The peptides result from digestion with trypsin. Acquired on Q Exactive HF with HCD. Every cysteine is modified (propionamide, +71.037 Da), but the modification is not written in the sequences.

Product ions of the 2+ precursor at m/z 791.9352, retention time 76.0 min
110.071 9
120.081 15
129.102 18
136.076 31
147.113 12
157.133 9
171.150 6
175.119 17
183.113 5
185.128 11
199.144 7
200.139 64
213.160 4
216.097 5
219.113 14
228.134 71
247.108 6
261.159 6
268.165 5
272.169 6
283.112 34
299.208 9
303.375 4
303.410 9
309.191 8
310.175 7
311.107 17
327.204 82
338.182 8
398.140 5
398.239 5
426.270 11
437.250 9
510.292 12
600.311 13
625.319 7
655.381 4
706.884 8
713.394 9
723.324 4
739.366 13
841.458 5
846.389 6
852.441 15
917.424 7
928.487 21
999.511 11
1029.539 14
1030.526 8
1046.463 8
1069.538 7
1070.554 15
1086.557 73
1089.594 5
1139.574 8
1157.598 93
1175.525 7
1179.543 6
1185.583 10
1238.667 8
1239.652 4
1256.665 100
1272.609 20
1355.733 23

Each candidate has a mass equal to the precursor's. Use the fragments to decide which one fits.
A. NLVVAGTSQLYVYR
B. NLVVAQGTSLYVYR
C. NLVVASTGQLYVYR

Candidate A.

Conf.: 0.99
Interpreted peaks: 136.076: immonium Y, 171.150: int VV-CO, 175.119: y_1, 199.144: int VV, 200.139: a_2, 213.160: int LV, 216.097: int SQ, 228.134: b_2, 299.208: a_3, 309.191: b_3-H2O, 310.175: b_3-NH3, 327.204: b_3, 338.182: y_2, 426.270: b_4, 437.250: y_3, 600.311: y_4, 655.381: b_7, 713.394: y_5, 841.458: y_6, 928.487: y_7, 1029.539: y_8, 1069.538: y_9-NH3, 1086.557: y_9, 1139.574: y_10-H2O, 1157.598: y_10, 1238.667: y_11-H2O, 1239.652: y_11-NH3, 1256.665: y_11, 1355.733: y_12